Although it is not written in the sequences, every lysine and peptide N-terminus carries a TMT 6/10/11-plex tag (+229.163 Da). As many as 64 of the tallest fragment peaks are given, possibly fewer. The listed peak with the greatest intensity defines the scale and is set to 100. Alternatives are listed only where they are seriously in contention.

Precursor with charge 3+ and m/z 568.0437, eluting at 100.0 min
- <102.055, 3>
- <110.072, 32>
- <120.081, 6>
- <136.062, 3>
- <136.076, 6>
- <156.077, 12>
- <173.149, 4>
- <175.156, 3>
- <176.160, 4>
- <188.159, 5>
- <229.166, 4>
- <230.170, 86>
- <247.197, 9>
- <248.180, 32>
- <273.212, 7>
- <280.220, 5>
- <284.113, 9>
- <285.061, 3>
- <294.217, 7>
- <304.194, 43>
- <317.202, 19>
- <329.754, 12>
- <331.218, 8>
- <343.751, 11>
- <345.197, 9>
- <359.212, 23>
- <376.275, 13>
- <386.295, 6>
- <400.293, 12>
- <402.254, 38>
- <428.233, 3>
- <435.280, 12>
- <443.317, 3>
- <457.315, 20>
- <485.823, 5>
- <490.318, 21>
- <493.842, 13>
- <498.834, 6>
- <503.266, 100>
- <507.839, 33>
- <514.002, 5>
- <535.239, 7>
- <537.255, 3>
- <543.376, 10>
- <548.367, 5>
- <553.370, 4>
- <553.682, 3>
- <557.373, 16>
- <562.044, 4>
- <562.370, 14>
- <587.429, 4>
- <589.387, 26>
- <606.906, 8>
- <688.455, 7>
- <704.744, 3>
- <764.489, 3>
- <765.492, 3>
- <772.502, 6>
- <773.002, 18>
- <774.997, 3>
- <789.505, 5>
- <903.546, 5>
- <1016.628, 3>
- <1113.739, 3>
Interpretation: KVLNTVVNK
Assignment confidence: 0.99
Modifications: only the fixed ones | Molecular formula: C69[13C]12H143N16[15N]3O19 | Monoisotopic mass: 1701.1121 Da | Intensity explained: 38% | Bonds covered: 8 of 8 | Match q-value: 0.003 | Species: Homo sapiens | Stretches of unproven order: none
Peak labels: 376.275 -> y1; 490.318 -> y2; 589.387 -> y3; 688.455 -> y4; 789.505 -> y5; 903.546 -> y6; 1016.628 -> y7; 587.429 -> b1; 294.217 -> b1^2; 343.751 -> b2^2; 400.293 -> b3^2; 457.315 -> b4^2; 507.839 -> b5^2; 1113.739 -> b6; 557.373 -> b6^2; 606.906 -> b7^2; 498.834 -> b5-H2O^2; 548.367 -> b6-H2O^2; 562.044 -> parent-H2O^3; 562.370 -> parent-NH3^3; 230.170 -> cleaved tag

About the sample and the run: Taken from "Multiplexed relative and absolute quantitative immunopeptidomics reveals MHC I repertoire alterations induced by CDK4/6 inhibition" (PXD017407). Origin (species): Homo sapiens. The study develops a quantitative immunopeptidomics platform that uses heavy isotope-coded peptide MHC standards and TMT multiplexing to measure MHC class I peptide repertoire changes. Melanoma cell lines were treated with the CDK4/6 inhibitor palbociclib (1 or 10 µM, 72 h) or DMSO, with three biological replicates per condition pooled into TMT 6-plex runs; interferon-gamma stimulation was also profiled. The sample: strain: IPC-298; material: cultured cells; extract: MHC class I immunoprecipitated peptides. enzyme=trypsin. Data were collected with HCD fragmentation on Q Exactive HF.